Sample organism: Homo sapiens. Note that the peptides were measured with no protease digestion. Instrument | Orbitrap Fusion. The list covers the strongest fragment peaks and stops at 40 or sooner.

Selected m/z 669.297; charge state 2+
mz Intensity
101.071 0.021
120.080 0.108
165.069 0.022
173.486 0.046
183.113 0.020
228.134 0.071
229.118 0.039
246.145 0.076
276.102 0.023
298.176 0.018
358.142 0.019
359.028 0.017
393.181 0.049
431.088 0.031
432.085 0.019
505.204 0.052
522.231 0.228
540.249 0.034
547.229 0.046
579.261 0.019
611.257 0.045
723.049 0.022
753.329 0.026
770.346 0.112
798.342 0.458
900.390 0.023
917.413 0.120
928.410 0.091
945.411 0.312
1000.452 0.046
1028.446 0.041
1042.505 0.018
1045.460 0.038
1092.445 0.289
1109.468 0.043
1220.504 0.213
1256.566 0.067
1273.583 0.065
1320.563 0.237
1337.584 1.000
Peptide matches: {"RSYDFEFM(+15.99)QV": "99%"}
Mods: oxidation on M8; Chemical formula: C60H84N14O19S; Explained intensity: 77%; Cleavages seen: 5 of 9; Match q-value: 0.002; Species: Homo sapiens; Order not shown by the fragments: R1-D4, F5-E6
Fragment assignments:
mz,ion
101.071,imm(Q)
120.080,imm(F)
228.134,y2-H2O
229.118,y2-NH3
246.145,y2
276.102,int(M(+15.99)Q)
393.181,y3
505.204,b4-NH3
522.231,b4
540.249,y4
770.346,a6
798.342,b6
917.413,a7
945.411,b7
1028.446,b8-CH4SO
1092.445,b8
1220.504,b9
1337.584,precursor